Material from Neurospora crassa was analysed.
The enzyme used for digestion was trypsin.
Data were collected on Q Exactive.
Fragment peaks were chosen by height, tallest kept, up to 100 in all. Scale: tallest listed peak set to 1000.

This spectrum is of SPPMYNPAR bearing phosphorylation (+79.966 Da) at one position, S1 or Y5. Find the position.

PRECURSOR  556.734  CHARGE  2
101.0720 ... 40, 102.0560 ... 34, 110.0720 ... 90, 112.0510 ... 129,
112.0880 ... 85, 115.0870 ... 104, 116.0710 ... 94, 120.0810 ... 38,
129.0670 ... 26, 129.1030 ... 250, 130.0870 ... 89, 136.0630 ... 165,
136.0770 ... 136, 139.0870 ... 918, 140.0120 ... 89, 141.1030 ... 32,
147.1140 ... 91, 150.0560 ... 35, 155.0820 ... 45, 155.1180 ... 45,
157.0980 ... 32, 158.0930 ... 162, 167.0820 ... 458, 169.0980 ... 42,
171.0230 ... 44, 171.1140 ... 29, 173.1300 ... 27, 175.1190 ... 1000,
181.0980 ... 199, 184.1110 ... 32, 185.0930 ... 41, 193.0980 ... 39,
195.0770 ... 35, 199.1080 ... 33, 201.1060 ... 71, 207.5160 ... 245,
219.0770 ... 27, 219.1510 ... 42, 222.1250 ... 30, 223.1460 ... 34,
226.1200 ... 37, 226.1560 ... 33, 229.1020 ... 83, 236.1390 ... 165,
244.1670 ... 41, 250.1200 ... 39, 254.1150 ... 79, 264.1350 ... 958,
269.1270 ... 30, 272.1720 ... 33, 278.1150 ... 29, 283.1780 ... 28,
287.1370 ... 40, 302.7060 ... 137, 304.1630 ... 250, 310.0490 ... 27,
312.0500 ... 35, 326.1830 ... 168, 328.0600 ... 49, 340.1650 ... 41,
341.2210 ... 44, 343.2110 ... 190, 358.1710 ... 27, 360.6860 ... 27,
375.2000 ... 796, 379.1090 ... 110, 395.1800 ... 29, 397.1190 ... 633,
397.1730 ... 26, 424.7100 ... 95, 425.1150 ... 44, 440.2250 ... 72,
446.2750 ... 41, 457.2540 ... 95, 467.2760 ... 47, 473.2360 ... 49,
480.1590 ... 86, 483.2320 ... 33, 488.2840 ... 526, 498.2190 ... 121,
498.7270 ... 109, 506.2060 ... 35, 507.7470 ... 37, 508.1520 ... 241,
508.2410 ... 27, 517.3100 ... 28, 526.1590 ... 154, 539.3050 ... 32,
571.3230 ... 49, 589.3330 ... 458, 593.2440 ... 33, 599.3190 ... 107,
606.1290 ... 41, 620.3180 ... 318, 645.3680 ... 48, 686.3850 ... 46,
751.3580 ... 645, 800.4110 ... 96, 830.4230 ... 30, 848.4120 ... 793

The modification must be on S1, not on Y5, to fit y5 at 620.3180, y6 at 751.3580 and y7 at 848.4120. site: S1 | peptide: S[+79.9663]PPMYNPAR.

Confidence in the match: very strong, 99%
Peaks accounted for:
112.0880 immonium R-NH3
136.0770 immonium Y
140.0120 a1
158.0930 y1-NH3
167.0820 b2-H3PO4
175.1190 y1
264.1350 b3-H3PO4
326.1830 y3-NH3
343.2110 y3
395.1800 b4-H3PO4
424.7100 y7²⁺
440.2250 y4-NH3
457.2540 y4
473.2360 y8²⁺
506.2060 int(PMYN)
507.7470 parent-H3PO4²⁺
620.3180 y5
751.3580 y6
848.4120 y7